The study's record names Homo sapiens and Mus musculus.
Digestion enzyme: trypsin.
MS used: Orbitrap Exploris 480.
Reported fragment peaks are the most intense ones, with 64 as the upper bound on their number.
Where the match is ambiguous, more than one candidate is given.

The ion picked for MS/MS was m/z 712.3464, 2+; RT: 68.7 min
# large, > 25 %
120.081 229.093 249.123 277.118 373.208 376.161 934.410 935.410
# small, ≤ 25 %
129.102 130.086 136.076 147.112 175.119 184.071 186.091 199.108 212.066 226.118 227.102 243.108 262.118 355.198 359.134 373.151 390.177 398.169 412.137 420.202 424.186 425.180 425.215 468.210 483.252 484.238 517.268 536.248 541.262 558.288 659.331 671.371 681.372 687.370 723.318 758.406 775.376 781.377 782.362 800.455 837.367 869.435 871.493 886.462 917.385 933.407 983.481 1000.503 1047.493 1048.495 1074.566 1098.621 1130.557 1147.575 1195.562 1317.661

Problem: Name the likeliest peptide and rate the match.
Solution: FEFNQSLGQPEK
Confidence: very high
Close rivals: none

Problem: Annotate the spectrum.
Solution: F immonium 120.081, y_1-H2O 129.102, y_1-NH3 130.086, y_1 147.112, int PE-CO 199.108, int QP 226.118, int PE 227.102, int NQ 243.108, a_2 249.123, int FN 262.118, b_2 277.118, y_3-H2O 355.198, y_3 373.208, int FNQ 390.177, b_3 424.186, y_4-H2O 483.252, y_4-NH3 484.238, y_5-NH3 541.262, y_5 558.288, y_6 671.371, y_7 758.406, y_8-NH3 869.435, y_8 886.462, y_9-NH3 983.481, y_9 1000.503, y_10-NH3 1130.557, y_10 1147.575

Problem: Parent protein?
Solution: Ubiquitin carboxyl-terminal hydrolase 28 (USP28, Q96RU2, Homo sapiens), residues 370 to 381; number of other genes with the same peptide: 1.